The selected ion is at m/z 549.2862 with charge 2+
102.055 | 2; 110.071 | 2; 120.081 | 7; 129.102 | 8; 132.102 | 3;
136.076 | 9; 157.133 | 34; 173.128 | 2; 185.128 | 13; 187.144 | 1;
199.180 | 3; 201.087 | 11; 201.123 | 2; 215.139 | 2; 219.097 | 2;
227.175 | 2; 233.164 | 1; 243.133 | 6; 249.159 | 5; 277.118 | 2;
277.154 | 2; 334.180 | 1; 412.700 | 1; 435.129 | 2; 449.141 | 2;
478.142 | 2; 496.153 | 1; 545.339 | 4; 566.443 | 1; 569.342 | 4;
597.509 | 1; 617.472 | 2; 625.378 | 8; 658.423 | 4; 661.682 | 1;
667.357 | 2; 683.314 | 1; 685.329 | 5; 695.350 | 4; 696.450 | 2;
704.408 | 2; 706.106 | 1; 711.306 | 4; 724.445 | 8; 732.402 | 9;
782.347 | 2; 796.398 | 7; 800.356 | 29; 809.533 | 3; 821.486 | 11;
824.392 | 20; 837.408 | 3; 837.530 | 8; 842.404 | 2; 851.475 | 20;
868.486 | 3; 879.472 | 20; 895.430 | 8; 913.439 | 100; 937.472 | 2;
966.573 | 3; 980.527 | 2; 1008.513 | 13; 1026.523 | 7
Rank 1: ALLDRYFEA
Assignment confidence: 0.99
Calculated mass: 1096.5553 Da; Cleavages seen: 8 of 8; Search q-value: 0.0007; Source protein: 5-hydroxymethyl-dUMP N-hydrolase (DNPH1, O43598); Residues: 152-160; Residues the ladder does not order: none
Peak identities: 102.055: imm E | 120.081: imm F | 136.076: imm Y | 157.133: a2 | 185.128: b2 | 199.180: int. LL-CO | 201.087: y2-H2O | 219.097: y2 | 227.175: int. LL | 277.118: int. FE | 569.342: b5 | 685.329: y5 | 704.408: a6 | 732.402: b6 | 782.347: y6-H2O | 800.356: y6 | 851.475: a7 | 879.472: b7 | 895.430: y7-H2O | 913.439: y7 | 1008.513: b8 | 1026.523: y8

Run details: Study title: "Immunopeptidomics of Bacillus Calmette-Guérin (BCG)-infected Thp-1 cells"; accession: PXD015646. Sample details: organism: Homo sapiens infected with Mycobacterium bovis BCG; strain: THP-1; material: macrophage-like cells (PMA-differentiated); treatment: infection with BCG-GFP; extract: HLA class I-bound peptides (W6/32 immunoprecipitation); fraction: pooled odd HPLC fractions. The peptides under study were measured in the absence of a protease digestion step. The mass spectrometer was Orbitrap Fusion Lumos.